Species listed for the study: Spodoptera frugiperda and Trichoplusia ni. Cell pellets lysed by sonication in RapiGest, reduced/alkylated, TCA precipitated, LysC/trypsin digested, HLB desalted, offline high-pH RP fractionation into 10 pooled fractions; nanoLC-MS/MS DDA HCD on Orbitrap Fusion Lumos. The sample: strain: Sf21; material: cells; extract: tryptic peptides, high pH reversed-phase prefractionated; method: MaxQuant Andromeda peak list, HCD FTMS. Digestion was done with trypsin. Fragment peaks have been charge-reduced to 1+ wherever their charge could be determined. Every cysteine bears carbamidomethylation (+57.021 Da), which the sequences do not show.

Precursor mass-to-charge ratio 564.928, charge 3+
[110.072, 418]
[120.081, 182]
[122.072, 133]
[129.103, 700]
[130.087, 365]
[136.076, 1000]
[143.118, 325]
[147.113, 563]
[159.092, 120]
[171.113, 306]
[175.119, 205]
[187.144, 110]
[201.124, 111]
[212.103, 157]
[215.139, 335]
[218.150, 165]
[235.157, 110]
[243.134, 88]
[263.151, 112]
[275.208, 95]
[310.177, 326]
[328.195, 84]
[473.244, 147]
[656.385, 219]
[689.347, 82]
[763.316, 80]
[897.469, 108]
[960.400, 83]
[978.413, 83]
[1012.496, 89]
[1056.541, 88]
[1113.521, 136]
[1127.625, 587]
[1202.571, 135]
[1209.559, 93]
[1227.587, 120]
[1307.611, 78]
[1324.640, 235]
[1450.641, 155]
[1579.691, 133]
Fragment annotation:
* 147.113 = y1
* 310.177 = y2
* 473.244 = y3
* 1450.641 = y11
* 1579.691 = y12
* 243.134 = b2
* 129.103 = y1-18
* 130.087 = y1-17
* 215.139 = a2
* 136.076 = Y immonium
Peptide: LECRPYADNTYYK (90%)
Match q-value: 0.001
Neutral mass: 1691.762 Da
Order not fixed by the main ion series: C3-T10